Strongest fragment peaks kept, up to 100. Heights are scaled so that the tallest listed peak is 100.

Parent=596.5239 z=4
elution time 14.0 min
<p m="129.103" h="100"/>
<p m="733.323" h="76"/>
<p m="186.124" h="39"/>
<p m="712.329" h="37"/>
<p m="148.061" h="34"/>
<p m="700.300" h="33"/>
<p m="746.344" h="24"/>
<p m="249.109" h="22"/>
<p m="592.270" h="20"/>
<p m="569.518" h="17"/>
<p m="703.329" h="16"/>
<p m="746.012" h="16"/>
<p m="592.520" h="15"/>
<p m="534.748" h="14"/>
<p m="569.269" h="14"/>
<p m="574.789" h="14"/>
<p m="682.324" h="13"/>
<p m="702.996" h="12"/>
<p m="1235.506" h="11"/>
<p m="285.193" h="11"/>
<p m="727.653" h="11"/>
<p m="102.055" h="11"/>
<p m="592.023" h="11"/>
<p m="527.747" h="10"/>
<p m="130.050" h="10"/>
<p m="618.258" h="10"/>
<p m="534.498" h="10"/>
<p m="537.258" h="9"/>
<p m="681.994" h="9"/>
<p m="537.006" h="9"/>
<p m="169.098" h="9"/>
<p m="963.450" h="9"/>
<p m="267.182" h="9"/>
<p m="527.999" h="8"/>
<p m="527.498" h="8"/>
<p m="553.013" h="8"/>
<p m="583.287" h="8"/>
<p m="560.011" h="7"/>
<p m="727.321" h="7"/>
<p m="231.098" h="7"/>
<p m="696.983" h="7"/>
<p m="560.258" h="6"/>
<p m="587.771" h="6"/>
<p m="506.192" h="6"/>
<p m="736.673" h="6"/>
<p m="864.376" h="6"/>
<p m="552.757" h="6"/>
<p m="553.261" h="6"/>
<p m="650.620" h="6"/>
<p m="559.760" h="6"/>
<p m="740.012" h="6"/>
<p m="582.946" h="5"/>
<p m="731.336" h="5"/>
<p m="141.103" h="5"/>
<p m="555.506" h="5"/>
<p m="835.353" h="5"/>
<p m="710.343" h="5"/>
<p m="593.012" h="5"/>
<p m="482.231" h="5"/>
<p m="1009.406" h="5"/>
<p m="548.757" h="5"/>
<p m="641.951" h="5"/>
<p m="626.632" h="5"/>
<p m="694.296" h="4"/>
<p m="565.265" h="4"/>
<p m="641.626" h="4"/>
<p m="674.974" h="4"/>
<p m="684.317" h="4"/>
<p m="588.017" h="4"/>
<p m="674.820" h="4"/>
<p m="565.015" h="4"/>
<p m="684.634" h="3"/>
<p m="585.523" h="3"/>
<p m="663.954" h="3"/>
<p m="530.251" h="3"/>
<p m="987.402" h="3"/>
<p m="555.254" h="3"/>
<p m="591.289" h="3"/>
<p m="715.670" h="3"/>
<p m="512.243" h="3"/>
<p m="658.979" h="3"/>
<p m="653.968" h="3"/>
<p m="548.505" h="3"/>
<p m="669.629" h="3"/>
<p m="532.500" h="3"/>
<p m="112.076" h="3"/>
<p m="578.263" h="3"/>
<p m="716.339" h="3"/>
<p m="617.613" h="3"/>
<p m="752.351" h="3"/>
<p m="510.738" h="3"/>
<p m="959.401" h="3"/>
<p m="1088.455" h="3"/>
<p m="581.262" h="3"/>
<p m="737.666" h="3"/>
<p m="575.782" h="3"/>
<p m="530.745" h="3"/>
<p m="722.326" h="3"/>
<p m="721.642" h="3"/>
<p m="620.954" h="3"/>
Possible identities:
1. GKVGTRC[Carbamidomethyl]C[Carbamidomethyl]TKPESERMPC[Carbamidomethyl]TE (prob. 0.99)
Chemical formula: C93H159N31O34S4; Precursor error: +4.9 ppm; Share of listed intensity explained: 47%; Cleavages seen: 10 of 19; Taxon: Bos taurus; Residues whose order the peaks leave open: G1-K2, G4-T9, P11-E12, S13-R15
Fragment ions: 102.055 [imm. E], 130.050 [y1-H2O], 148.061 [y1], 169.098 [b2-NH3], 186.124 [b2], 231.098 [y2-H2O], 249.109 [y2], 267.182 [b3-H2O], 285.193 [b3], 506.192 [y4], 510.738 [b9²⁺], 574.789 [b10²⁺], 582.946 [b15³⁺], 592.023 [parent-H2O⁴⁺], 592.270 [parent-NH3⁴⁺], 592.520 [parent-NH3⁴⁺ iso1], 618.258 [y10²⁺], 626.632 [b16³⁺], 658.979 [b17³⁺], 700.300 [y17³⁺], 712.329 [b18³⁺], 733.323 [y18³⁺], 746.012 [b19³⁺], 746.344 [b19³⁺ iso1], 1009.406 [y8], 1235.506 [y10]

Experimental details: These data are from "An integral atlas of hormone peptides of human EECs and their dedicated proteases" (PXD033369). organism=Homo sapiens. Recorded for this sample: genotype: wild type. No enzymatic digestion preceded the measurement of these peptides. MS used: Orbitrap Exploris 480.